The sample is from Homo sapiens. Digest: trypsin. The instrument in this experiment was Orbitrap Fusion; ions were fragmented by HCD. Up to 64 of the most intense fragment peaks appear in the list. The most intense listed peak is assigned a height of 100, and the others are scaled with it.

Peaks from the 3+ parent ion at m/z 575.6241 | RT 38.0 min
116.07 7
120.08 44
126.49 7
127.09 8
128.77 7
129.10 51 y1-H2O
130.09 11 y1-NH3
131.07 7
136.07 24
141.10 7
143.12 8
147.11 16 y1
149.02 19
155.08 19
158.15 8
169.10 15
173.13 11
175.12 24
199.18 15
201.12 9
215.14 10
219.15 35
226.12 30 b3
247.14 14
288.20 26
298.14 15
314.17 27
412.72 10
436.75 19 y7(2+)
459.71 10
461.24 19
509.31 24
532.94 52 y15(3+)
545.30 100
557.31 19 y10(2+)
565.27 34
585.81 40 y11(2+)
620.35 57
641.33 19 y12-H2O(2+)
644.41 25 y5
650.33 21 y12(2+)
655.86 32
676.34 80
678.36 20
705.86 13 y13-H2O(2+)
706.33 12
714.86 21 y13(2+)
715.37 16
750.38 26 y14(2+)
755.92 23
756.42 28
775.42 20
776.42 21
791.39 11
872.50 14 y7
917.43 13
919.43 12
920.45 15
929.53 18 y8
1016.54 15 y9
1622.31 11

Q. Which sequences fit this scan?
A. {"AGPAEEGPSGPMEVLRK": 0.99}